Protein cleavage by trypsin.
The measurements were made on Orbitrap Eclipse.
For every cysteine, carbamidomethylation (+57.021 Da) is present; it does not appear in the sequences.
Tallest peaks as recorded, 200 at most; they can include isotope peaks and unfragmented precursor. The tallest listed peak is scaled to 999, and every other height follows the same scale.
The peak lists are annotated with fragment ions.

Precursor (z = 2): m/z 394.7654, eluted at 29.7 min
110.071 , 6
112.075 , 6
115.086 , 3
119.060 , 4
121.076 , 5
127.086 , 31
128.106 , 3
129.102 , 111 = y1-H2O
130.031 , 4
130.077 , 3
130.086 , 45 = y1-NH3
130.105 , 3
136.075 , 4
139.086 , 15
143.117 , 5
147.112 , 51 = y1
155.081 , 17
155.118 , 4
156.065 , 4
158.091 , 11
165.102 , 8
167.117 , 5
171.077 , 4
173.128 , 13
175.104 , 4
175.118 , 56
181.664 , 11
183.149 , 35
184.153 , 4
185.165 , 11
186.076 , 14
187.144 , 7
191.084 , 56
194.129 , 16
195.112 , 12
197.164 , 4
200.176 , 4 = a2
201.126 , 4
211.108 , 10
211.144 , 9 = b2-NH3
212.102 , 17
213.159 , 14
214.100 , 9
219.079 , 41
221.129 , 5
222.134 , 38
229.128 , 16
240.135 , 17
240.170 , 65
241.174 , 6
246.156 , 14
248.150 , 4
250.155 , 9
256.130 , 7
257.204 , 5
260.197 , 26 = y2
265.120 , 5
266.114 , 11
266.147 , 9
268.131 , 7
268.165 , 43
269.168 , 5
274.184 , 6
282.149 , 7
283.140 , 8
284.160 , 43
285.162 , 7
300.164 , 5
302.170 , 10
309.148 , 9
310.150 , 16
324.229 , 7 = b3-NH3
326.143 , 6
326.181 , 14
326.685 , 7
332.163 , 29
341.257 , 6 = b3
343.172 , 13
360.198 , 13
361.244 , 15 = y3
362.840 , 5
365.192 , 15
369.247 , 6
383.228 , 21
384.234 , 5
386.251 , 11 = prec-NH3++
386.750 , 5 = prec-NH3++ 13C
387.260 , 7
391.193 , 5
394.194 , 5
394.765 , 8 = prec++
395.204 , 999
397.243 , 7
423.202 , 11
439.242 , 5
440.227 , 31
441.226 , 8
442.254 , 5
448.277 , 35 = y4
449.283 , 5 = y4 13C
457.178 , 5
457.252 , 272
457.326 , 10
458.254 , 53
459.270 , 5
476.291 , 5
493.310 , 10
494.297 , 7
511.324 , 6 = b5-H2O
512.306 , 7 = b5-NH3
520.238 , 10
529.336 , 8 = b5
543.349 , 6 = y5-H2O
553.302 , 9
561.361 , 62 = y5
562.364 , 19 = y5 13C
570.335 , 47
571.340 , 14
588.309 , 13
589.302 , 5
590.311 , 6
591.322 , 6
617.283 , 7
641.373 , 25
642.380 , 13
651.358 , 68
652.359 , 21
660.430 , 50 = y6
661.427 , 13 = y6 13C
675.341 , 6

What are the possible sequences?
KVLSTIK
Certainty: secure
Other contenders: none close
Likely also present: M(ox)ALPNAR (2+, m/z 394.71): y1 175.12, b2 219.08, y2 246.16, b3 332.16, y3 360.20, y4 457.25, y5 570.34, y6 641.37